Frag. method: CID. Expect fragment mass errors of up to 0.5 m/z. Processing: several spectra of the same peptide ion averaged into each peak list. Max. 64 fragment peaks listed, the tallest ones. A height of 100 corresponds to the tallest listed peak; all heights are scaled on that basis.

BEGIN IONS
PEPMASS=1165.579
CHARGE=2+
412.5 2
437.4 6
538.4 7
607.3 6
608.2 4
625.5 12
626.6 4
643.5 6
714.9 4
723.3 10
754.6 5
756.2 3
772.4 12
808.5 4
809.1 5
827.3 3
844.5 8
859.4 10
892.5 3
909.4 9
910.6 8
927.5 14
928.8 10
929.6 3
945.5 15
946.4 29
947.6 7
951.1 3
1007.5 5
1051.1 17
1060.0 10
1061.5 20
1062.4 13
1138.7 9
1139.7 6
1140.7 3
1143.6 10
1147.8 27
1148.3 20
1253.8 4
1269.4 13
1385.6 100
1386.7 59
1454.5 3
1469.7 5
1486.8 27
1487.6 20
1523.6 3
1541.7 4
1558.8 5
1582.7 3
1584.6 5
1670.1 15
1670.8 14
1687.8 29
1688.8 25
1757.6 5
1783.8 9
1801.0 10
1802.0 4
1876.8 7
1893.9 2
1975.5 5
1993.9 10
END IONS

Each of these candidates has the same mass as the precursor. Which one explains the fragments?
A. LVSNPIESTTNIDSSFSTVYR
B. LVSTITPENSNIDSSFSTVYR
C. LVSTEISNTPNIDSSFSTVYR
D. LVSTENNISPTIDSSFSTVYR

LVSTEISNTPNIDSSFSTVYR, candidate C.

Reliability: 0.99
Peak identities: 437.4 y3, 538.4 y4, 607.3 y5-H2O, 625.5 y5 or b6-H2O, 643.5 b6, 772.4 y6, 827.3 b8-NH3, 844.5 b8, 859.4 y7, 927.5 b9-H2O, 945.5 b9, 946.4 y8, 947.6 y8 M+1, 1060.0 y19++, 1061.5 y9, 1062.4 y9 M+1, 1138.7 b11-H2O, 1385.6 y12, 1386.7 y12 M+1, 1469.7 y13-NH3, 1486.8 y13, 1541.7 b15-NH3, 1558.8 b15, 1582.7 y14-H2O, 1670.8 y15-NH3, 1687.8 y15, 1783.8 y16-NH3, 1801.0 y16, 1802.0 y16 M+1, 1876.8 b18-NH3, 1893.9 b18